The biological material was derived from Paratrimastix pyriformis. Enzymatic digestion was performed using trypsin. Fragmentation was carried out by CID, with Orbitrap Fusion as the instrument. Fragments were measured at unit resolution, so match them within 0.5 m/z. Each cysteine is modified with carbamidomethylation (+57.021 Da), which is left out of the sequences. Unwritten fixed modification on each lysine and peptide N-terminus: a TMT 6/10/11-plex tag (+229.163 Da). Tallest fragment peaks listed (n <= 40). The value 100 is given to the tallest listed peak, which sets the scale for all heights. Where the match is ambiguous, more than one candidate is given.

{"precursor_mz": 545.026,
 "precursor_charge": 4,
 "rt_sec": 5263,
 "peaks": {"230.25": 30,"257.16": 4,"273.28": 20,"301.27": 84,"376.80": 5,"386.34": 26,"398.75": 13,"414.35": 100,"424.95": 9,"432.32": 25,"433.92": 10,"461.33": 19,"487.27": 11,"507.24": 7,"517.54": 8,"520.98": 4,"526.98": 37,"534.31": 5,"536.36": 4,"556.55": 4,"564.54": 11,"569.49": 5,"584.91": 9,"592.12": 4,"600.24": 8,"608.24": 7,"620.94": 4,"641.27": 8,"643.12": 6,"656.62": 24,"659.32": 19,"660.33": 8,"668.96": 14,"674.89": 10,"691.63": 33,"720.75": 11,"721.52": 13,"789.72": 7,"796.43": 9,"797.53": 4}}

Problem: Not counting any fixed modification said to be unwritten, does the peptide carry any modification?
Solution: None.

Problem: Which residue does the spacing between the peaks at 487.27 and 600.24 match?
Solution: The match is leucine or isoleucine (L/I): gap 112.97, residue mass 113.08.

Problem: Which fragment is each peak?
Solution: 257.16 -> y2, 398.75 -> b5++, 433.92 -> y7++, 461.33 -> y12+++, 487.27 -> y4, 526.98 -> b12+++, 556.55 -> b8++, 564.54 -> b13+++, 569.49 -> y10++, 592.12 -> b9++, 600.24 -> y5, 643.12 -> y11++, 656.62 -> b10++, 659.32 -> b4, 660.33 -> b4 iso1, 674.89 -> b16+++, 691.63 -> y12++, 720.75 -> b11++, 789.72 -> b12++, 796.43 -> b5, 797.53 -> b5 iso1

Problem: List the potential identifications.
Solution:
* GPFQHPFAAEEHIMVTH - secure

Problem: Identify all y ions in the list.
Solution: y2, y4, y5, y7, y10, y11 and y12.